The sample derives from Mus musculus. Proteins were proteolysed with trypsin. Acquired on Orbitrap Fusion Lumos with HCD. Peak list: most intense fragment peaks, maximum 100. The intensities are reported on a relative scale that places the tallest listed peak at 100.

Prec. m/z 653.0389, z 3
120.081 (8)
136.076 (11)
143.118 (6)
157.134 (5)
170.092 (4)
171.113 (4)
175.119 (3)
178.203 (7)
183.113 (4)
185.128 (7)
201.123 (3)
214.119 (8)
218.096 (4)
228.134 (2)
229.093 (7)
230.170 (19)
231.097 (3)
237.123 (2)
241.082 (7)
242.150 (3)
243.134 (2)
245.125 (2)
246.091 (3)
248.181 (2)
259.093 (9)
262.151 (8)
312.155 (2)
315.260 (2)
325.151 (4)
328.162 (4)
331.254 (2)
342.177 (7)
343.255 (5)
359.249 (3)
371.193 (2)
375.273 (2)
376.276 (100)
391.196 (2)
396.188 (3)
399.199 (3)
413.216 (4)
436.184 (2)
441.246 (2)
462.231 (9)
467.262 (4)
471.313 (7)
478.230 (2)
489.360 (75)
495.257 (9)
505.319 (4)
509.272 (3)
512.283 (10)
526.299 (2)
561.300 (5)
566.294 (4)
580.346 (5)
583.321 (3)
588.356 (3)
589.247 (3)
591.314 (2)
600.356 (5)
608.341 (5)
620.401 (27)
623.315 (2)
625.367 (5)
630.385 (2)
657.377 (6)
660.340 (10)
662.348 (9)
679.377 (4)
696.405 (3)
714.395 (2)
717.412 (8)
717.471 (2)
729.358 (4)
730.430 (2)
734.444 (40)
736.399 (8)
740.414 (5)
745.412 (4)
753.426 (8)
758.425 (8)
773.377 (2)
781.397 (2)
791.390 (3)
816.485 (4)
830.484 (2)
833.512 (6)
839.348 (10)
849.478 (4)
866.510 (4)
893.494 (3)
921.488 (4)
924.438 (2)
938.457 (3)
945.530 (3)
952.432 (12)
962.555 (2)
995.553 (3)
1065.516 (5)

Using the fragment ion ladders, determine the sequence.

Converting the precursor at m/z 653.0389 (3+) to neutral mass gives 1956.095 Da.

Reading the y ions from the C-terminus, with water plus a proton (19.018) as the start:
y1 376.276: +357.258 = K(+229.16)
y2 489.360: +113.084 = L/I
y3 620.401: +131.041 = M
y4 734.444: +114.043 = N
y5 833.512: +99.068 = V
y6 962.555: +129.043 = E
Remainder from the last y ion to MH+: 994.55 = residues left unassigned

b series, N-terminal residue first, counted from a proton (1.007):
b2 185.128: +184.121 = a mass that would fit A + L/I
b ion 512.283: +327.155 = residues left unassigned
b ion 625.367: +113.084 = L/I
b ion 696.405: +71.038 = A
b ion 753.426: +57.021 = G
b ion 866.510: +113.084 = L/I
b ion 995.553: +129.043 = E

Sequence with mass gaps: [gap 184.121][gap 327.155]LAGLEEVNMLK[TMT6plex]. L is written for L/I.

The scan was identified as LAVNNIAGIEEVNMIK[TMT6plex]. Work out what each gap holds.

LA weighs 184.121, for the gap of 184.121.
VNN weighs 327.154, for the gap of 327.155.
Total: 1956.092 Da calculated, 1956.095 Da from the precursor.

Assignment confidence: 0.99
Marked peaks: internal-AV-CO (143.118), a2 (157.134), internal-AV (171.113), b2 (185.128), internal-VN (214.119), internal-NM-CO (218.096), internal-NI (228.134), internal-NN (229.093), tag ion (230.170), internal-EE-CO (231.097), internal-EE-H2O (241.082), internal-IAG (242.150), internal-IE (243.134), internal-NM (246.091), internal-EE (259.093), internal-VNN (328.162), internal-NNI (342.177), y1-NH3 (359.249), internal-AGIE (371.193), y1 (376.276), internal-AVNN (399.199), internal-NNIA (413.216), internal-VNNI (441.246), y2 (489.360), b5-NH3 (495.257), b5 (512.283), b6-NH3 (608.341), y3 (620.401), b6 (625.367), b7-NH3 (679.377), b7 (696.405), y4-NH3 (717.412), y4 (734.444), b8-NH3 (736.399), b8 (753.426), y5-NH3 (816.485), y5 (833.512), b9-NH3 (849.478), b9 (866.510), y6-NH3 (945.530), y6 (962.555), b10 (995.553)